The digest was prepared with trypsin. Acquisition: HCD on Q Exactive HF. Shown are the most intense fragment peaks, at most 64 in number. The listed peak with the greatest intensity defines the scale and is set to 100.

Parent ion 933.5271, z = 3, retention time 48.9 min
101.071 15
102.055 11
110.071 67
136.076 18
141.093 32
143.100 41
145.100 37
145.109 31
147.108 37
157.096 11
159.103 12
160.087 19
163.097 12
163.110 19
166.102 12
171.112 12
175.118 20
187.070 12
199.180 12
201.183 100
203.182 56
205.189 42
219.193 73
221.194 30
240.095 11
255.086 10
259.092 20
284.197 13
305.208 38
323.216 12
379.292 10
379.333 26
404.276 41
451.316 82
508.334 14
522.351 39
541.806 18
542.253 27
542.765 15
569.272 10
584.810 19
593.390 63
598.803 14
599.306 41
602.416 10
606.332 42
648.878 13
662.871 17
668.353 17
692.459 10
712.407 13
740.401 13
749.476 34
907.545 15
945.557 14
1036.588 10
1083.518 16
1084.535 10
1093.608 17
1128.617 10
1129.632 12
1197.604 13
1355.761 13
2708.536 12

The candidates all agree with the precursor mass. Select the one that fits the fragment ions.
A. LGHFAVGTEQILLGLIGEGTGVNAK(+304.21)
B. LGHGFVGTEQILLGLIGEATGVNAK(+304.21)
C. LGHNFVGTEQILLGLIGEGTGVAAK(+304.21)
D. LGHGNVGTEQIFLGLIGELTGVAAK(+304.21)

Option C. Matched b and y ions by option: 3 for A, 5 for B, 14 for C and 6 for D.

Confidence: 0.99
Assignments:
451.316,y1
110.071,immonium H
593.390,y3
522.351,y2
749.476,y5
668.353,b6
1093.608,y9
1083.518,b10
101.071,immonium Q
907.545,y7
598.803,b11 2+
284.197,internal-LLG
740.401,b14 2+
171.112,b2
102.055,immonium E
569.272,b5
692.459,y4
1036.588,y8